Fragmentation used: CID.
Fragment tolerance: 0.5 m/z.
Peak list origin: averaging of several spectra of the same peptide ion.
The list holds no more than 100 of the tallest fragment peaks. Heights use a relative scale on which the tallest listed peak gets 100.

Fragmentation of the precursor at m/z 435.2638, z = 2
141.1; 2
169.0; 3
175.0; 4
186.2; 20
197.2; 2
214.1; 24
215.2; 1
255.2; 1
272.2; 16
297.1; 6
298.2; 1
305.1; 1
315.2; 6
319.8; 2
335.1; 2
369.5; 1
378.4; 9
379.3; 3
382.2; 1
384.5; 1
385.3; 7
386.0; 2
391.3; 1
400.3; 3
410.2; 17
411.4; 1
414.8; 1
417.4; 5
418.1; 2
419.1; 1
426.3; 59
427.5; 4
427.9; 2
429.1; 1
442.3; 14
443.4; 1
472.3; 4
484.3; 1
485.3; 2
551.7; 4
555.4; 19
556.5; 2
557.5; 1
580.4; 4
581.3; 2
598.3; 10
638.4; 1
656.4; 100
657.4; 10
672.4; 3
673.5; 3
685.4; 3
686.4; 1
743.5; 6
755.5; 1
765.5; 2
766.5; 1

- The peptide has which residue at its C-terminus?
  Arginine [R].

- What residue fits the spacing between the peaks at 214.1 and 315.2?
  The observed gap, 101.1, agrees with the residue mass of threonine (T), 101.0.

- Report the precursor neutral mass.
  Neutral mass = 2 × (m/z − 1.00728) = 868.513 Da.

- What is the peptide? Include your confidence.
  {"NVTLGIPR": "99%"}

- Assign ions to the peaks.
  175.0 [y1], 186.2 [a2], 197.2 [b2-NH3], 214.1 [b2], 272.2 [y2], 297.1 [b3-H2O], 315.2 [b3], 378.4 [y7++], 385.3 [y3], 400.3 [a4], 410.2 [b4-H2O], 411.4 [b4-H2O iso1], 426.3 [precursor-H2O++], 442.3 [y4], 443.4 [y4 iso1], 485.3 [b5], 555.4 [y5], 556.5 [y5 iso1], 580.4 [b6-H2O], 598.3 [b6], 656.4 [y6], 657.4 [y6 iso1]

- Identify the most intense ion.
  m/z 656.4 is labelled y6, which refers to the last 6 residues (TLGIPR), charge 1+.

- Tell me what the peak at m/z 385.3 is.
  The ion y3 accounts for m/z 385.3: the last 3 residues (IPR), charge 1+.

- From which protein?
  DNA-directed RNA polymerase I subunit rpa1 (rpa1, P15398), residues 1223 to 1230.

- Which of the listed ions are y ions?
  y1, y2, y3, y4, y5, y6 and y7.